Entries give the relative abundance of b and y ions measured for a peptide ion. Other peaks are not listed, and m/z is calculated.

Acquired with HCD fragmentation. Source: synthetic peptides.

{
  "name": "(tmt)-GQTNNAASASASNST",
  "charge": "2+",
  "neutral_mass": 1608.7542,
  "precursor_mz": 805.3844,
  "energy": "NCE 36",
  "ions": [[120.0655,1,"y1"],[207.0975,9,"y2"],[287.1917,4,"b1"],[321.1405,3,"y3"],[415.2502,14,"b2"],[516.2979,12,"b3"],[630.3409,20,"b4"],[744.3838,58,"b5"],[815.4209,80,"b6"],[886.4580,100,"b7"],[973.4901,59,"b8"],[1044.5271,45,"b9"],[1131.5592,47,"b10"],[1202.5963,25,"b11"],[1289.6283,13,"b12"],[1403.6713,4,"b13"]]
}

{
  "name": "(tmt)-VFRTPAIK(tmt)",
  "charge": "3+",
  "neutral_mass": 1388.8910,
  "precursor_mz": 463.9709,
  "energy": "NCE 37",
  "ions": [[316.7077,51,"b3^2+"],[329.2386,45,"b1"],[367.2315,5,"b4^2+"],[376.2757,100,"y1"],[451.2765,13,"b6^2+"],[476.3070,22,"b2"],[489.3598,73,"y2"],[507.8185,9,"b7^2+"],[531.3371,15,"y7^2+"],[560.3969,41,"y3"],[657.4497,64,"y4"],[758.4974,15,"y5"],[901.5457,6,"b6"],[1014.6298,4,"b7"]]
}

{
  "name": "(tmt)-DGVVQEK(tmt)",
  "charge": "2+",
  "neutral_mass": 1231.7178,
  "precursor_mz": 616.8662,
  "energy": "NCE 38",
  "ions": [[345.1971,64,"b1"],[376.2757,100,"y1"],[402.2186,32,"b2"],[501.2870,98,"b3"],[505.3183,30,"y2"],[600.3555,66,"b4"],[633.3769,63,"y3"],[728.4140,46,"b5"],[732.4453,63,"y4"],[831.5137,18,"y5"],[857.4566,25,"b6"],[888.5352,58,"y6"]]
}

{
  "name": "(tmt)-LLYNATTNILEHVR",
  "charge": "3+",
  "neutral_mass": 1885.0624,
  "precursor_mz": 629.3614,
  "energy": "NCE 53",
  "ions": [[175.1190,33,"y1"],[206.1268,2,"y3^2+"],[274.1874,10,"y2"],[343.2543,97,"b1"],[411.2463,19,"y3"],[456.3383,100,"b2"],[540.2889,9,"y4"],[619.4017,34,"b3"],[653.3729,11,"y5"],[733.4446,30,"b4"],[766.4570,2,"y6"],[804.4817,5,"b5"],[880.4999,2,"y7"],[981.5476,1,"y8"]]
}

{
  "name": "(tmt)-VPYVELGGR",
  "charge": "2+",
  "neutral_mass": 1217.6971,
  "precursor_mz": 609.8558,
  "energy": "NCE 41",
  "ions": [[175.1190,22,"y1"],[232.1404,3,"y2"],[289.1619,8,"y3"],[329.2386,62,"b1"],[402.2459,36,"y4"],[426.2914,2,"b2"],[531.2885,9,"y5"],[589.3547,20,"b3"],[630.3569,11,"y6"],[688.4232,12,"b4"],[793.4203,11,"y7"],[817.4657,14,"b5"],[890.4730,100,"y8"],[930.5498,1,"b6"],[987.5712,1,"b7"]]
}

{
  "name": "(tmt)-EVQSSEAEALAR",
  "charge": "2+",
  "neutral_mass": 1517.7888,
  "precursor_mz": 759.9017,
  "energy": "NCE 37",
  "ions": [[175.1190,16,"y1"],[246.1561,2,"y2"],[359.2128,17,"b1"],[430.2773,12,"y4"],[458.2812,7,"b2"],[559.3198,1,"y5"],[586.3398,7,"b3"],[630.3569,6,"y6"],[673.3718,4,"b4"],[759.3995,7,"y7"],[760.4039,100,"b5"],[846.4316,3,"y8"],[889.4465,8,"b6"],[933.4636,7,"y9"],[960.4836,5,"b7"],[1061.5222,7,"y10"],[1089.5261,8,"b8"],[1160.5906,15,"y11"],[1273.6473,2,"b10"]]
}

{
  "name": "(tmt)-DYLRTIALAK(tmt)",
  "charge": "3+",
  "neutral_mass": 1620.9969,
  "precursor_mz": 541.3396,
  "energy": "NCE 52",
  "ions": [[345.1971,100,"b1"],[376.2757,37,"y1"],[389.2265,8,"b4^2+"],[439.7503,3,"b5^2+"],[447.3128,42,"y2"],[496.2923,7,"b6^2+"],[508.2605,81,"b2"],[531.8109,3,"b7^2+"],[560.3969,14,"y3"],[621.3445,29,"b3"],[631.4340,14,"y4"],[744.5181,2,"y5"],[878.4933,2,"b5"],[991.5774,4,"b6"]]
}

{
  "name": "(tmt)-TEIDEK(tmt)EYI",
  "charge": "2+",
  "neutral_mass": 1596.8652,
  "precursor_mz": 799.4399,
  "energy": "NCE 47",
  "ions": [[331.2179,50,"b1"],[460.2605,100,"b2"],[573.3445,21,"b3"],[587.8396,4,"b6^2+"],[652.3609,3,"b7^2+"],[688.3715,97,"b4"],[781.4657,10,"y4"],[817.4141,27,"b5"],[910.5083,9,"y5"],[1025.5353,5,"y6"]]
}

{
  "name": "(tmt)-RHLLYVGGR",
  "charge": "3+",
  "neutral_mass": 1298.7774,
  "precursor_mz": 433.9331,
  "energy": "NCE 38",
  "ions": [[175.1190,36,"y1"],[193.6393,11,"b1^2+"],[262.1688,25,"b2^2+"],[276.1505,1,"y5^2+"],[289.1619,49,"y3"],[318.7108,27,"b3^2+"],[375.2528,46,"b4^2+"],[386.2713,23,"b1"],[388.2303,63,"y4"],[389.2345,11,"y7^2+"],[456.7845,50,"b5^2+"],[457.7640,9,"y8^2+"],[523.3303,6,"b2"],[534.8294,18,"b7^2+"],[551.2936,100,"y5"],[563.3401,15,"b8^2+"],[636.4143,5,"b3"],[664.3777,49,"y6"],[749.4984,5,"b4"],[777.4617,16,"y7"],[912.5617,5,"b5"],[914.5207,10,"y8"]]
}

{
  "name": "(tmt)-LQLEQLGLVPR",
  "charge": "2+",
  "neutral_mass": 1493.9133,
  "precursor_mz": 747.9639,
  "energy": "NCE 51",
  "ions": [[175.1190,51,"y1"],[271.1765,1,"y5^2+"],[272.1717,48,"y2"],[343.2543,68,"b1"],[371.2401,5,"y3"],[471.3128,100,"b2"],[484.3242,2,"y4"],[541.3456,5,"y5"],[584.3969,42,"b3"],[654.4297,3,"y6"],[713.4395,53,"b4"],[782.4883,5,"y7"],[841.4981,34,"b5"],[911.5309,2,"y8"],[954.5822,5,"b6"],[1011.6036,5,"b7"],[1024.6150,1,"y9"]]
}

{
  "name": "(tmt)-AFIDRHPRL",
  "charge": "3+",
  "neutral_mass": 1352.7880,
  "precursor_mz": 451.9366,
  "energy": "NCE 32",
  "ions": [[132.1019,2,"y1"],[261.6610,9,"y4^2+"],[288.2030,4,"y2"],[301.2073,13,"b1"],[339.7115,100,"y5^2+"],[385.2558,47,"y3"],[397.2250,3,"y6^2+"],[416.7476,66,"b5^2+"],[448.2757,37,"b2"],[453.7670,3,"y7^2+"],[485.2770,36,"b6^2+"],[522.3147,31,"y4"],[527.3013,5,"y8^2+"],[533.8034,8,"b7^2+"],[561.3598,11,"b3"],[676.3867,45,"b4"],[832.4879,3,"b5"]]
}

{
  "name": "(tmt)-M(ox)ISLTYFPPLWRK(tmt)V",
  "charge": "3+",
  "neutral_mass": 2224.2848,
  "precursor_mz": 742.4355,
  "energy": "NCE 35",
  "ions": [[377.2056,25,"b1"],[475.3441,15,"y2"],[490.2897,8,"b2"],[514.3344,11,"y6^2+"],[562.8607,100,"y7^2+"],[577.3217,13,"b3"],[636.3950,22,"y8^2+"],[690.4058,16,"b4"],[717.9266,15,"y9^2+"],[768.4504,27,"y10^2+"],[791.4534,22,"b5"],[824.9925,21,"y11^2+"],[868.5085,36,"y12^2+"],[925.0505,27,"y13^2+"],[954.5168,22,"b6"],[1027.6614,47,"y6"],[1101.5852,13,"b7"],[1124.7141,88,"y7"],[1271.7826,13,"y8"],[1535.8936,10,"y10"]]
}